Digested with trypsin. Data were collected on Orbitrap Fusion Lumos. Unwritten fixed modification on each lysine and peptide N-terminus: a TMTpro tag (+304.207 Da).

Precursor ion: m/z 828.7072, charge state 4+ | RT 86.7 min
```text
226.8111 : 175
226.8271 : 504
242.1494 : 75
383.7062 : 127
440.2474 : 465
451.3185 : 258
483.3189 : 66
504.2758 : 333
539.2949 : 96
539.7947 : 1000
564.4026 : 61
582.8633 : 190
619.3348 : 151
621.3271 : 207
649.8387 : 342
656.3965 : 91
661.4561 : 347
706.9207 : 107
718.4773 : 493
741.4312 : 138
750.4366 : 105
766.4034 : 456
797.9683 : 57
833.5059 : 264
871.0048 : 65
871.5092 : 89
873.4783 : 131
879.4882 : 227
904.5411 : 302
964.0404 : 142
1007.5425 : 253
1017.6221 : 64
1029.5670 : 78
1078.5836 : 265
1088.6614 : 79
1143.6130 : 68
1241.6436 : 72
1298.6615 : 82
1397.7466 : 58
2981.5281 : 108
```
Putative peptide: DKLAQFTSLQADLENGVNLEQTIR
Estimated confidence: high
Modified residues: only the fixed ones | Formula: C132[13C]14H241N35[15N]4O47 | Share of listed intensity explained: 15% | Bonds covered: 10 of 23 | Measured neutral mass: 3310.800 Da | Residues the ladder does not order: D1-L3, A4-Q5, L9-Q10, A11-D12, L13-E14, G16-V17, N18-R24
Fragment annotation: 582.8633 is b5(2+); 964.0404 is b12(2+); 873.4783 is y7; 706.9207 is b7(2+); 750.4366 is b8(2+); 656.3965 is b6(2+); 871.5092 is b10(2+) M+1; 1029.5670 is y9; 1143.6130 is y10; 483.3189 is b3(2+); 871.0048 is b10(2+); 797.9683 is b9-H2O(2+)
Probably co-isolated: NAEFLQAYGVAIADGPLK, charge 3, m/z 829.13; its peaks: 451.3185 is y1; 564.4026 is y2; 619.3348 is b3; 661.4561 is y3; 718.4773 is y4; 766.4034 is b4; 833.5059 is y5; 879.4882 is b5; 904.5411 is y6; 1007.5425 is b6; 1017.6221 is y7; 1078.5836 is b7; 1088.6614 is y8; 1241.6436 is b8; 1298.6615 is b9